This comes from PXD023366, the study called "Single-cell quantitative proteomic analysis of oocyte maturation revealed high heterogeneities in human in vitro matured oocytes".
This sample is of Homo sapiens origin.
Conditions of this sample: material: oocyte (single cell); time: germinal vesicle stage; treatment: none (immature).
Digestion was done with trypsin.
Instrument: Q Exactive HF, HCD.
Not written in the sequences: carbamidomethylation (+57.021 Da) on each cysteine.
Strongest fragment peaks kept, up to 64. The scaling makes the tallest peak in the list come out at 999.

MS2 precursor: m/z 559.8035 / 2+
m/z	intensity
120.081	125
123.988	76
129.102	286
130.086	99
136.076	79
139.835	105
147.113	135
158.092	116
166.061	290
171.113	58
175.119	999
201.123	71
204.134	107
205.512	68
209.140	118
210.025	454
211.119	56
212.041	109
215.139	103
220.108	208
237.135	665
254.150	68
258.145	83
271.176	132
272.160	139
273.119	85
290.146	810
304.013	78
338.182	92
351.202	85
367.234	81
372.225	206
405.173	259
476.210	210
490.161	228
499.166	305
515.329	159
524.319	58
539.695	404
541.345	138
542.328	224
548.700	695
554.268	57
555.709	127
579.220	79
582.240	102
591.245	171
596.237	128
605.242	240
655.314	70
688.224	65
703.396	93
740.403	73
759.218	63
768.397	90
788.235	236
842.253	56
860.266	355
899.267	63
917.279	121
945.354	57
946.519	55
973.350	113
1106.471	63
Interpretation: ARPGGDTIFGK (85%)
Error: +4.0 ppm; Matched intensity: 10%; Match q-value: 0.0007; Measured neutral mass: 1117.592 Da
What each peak is: 147.113 -> y(1)+; 204.134 -> y(2)+; 351.202 -> y(3)+; 554.268 -> b(6)+; 655.314 -> b(7)+; 768.397 -> b(8)+; 129.102 -> y(1)-H2O+; 130.086 -> y(1)-NH3+; 211.119 -> b(2)-NH3+; 740.403 -> a(8)+; 120.081 -> imm. F